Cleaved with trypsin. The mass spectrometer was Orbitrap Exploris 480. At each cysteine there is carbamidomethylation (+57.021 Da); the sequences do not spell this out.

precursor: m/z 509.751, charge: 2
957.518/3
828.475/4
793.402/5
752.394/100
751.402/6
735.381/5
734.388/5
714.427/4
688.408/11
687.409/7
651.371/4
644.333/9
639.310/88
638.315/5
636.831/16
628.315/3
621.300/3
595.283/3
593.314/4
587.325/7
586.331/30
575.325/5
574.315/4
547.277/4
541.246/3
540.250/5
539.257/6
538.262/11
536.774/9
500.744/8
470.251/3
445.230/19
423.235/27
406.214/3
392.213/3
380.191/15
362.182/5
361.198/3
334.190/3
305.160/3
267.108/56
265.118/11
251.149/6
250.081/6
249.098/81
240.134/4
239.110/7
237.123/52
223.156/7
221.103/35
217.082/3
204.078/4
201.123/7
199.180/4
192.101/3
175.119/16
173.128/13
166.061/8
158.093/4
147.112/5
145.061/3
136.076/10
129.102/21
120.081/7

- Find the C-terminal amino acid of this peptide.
  R = arginine.

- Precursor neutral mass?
  1017.487 Da, which is the difference m/z − 1.00728 multiplied by 2.

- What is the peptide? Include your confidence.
  EHITDTFR, confident

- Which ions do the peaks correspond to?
  752.39 → y6
639.31 → y5
249.10 → b2-H2O
267.11 → b2
423.24 → y3
445.23 → y7²⁺
175.12 → y1
380.19 → b3
538.26 → y4
500.74 → parent-H2O²⁺
223.16 → HI-CO internal
120.08 → immonium F
251.15 → HI internal
734.39 → y6-H2O
362.18 → b3-H2O
158.09 → y1-NH3
621.30 → y5-H2O
305.16 → y2-NH3
217.08 → TD internal